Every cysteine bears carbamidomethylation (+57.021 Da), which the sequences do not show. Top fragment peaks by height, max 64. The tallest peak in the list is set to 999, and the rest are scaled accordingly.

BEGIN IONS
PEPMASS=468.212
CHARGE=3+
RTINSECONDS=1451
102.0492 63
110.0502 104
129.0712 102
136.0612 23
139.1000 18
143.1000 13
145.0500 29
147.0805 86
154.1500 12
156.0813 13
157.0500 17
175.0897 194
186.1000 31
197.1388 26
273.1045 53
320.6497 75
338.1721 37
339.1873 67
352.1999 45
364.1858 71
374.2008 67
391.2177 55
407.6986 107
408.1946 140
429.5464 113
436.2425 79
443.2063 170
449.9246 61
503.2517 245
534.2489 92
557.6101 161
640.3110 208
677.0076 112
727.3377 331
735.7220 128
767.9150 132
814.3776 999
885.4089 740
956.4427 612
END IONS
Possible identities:
1. SSSGQAASSHEQAR	90%
Modified residues: none | Monoisotopic mass: 1401.6233 Da | Bond coverage: 6 of 13 | Source protein: Filaggrin (FLG, P20930) | Location: 688-701 | Organism: Homo sapiens | Neutral mass: 1401.614 Da
Annotated peaks: 443.21 (y8++), 503.25 (y4), 534.25 (y10-NH3++), 640.31 (y5), 727.34 (y6), 814.38 (y7), 885.41 (y8), 956.44 (y9)

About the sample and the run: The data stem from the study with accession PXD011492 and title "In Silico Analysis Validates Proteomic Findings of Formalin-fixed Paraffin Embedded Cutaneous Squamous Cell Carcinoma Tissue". Taxon: Homo sapiens. Conditions of this sample: material: skin tissue, formalin-fixed paraffin-embedded, laser-capture microdissected; clinical group: normal skin. Protein cleavage by trypsin. Mass spectrometer: LTQ Orbitrap.